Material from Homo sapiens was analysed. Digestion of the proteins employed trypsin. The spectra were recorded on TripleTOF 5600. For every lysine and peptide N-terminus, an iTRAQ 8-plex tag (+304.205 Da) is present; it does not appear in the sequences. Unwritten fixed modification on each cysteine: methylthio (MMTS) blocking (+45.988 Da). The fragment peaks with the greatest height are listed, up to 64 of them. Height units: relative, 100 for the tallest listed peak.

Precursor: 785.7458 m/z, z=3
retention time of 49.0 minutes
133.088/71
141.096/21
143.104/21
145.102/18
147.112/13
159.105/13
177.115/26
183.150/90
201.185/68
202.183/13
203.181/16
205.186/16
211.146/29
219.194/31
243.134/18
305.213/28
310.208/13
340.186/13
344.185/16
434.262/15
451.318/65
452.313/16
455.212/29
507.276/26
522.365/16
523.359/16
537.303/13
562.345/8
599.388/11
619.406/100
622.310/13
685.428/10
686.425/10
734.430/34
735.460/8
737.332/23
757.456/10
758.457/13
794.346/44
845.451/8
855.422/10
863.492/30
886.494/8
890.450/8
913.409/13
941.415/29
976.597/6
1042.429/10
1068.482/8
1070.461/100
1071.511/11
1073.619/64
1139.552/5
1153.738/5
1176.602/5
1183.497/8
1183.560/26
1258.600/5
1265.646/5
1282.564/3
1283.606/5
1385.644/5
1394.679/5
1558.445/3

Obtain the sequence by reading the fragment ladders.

The precursor, m/z 785.7458 with charge state 3+, has neutral mass 2354.216 Da.

The y series is read from the C-terminus and starts from water plus a proton (19.018):
y1 451.318: +432.300 = K(+304.21)
y2 522.365: +71.047 = A
y3 619.406: +97.041 = P
y4 734.430: +115.024 = D
y5 863.492: +129.062 = E
y7 1073.619: +210.127 = possibly L/I + P (order not shown)
From the last y ion to the intact peptide (MH+): 1281.60 = an unresolved gap

b ladder, read from the N-terminal end, beginning with a proton (1.007):
b2 507.276: +506.269 = possibly A + M, or D + S, after taking off the terminal +304.21 (order not shown)
b3 622.310: +115.034 = D
b4 737.332: +115.022 = D
b5 794.346: +57.014 = G
b6 941.415: +147.069 = F
b7 1070.461: +129.046 = E
b8 1183.560: +113.099 = L/I

Across the two ladders, b 1183.560 to the complement of y 1073.619: 99.05 = V

That gives [506.269]DDGFELV[210.127]EDPAK; these steps do not settle the rest. Mass does not tell L from I, so L stands for either.

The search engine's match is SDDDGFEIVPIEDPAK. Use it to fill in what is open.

506.269 Da is [iTRAQ8plex]-SD, whose residues add up to 506.264.
210.127 Da is PI, whose residues add up to 210.137.
Total: 2354.210 Da calculated, 2354.216 Da from the precursor.

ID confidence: 0.99
Matched peaks: 619.406 y3, 1070.461 b7, 183.150 int. PI-CO, 451.318 y1, 1073.619 y7, 794.346 b5, 734.430 y4, 863.492 y5, 211.146 int. PI, 455.212 int. PIED, 941.415 b6, 305.213 tag ion, 1183.560 b8, 507.276 b2, 737.332 b4, 243.134 int. EI, 522.365 y2, 622.310 b3, 310.208 y3 2+, 340.186 int. PIE, 537.303 y7 2+, 845.451 y5-H2O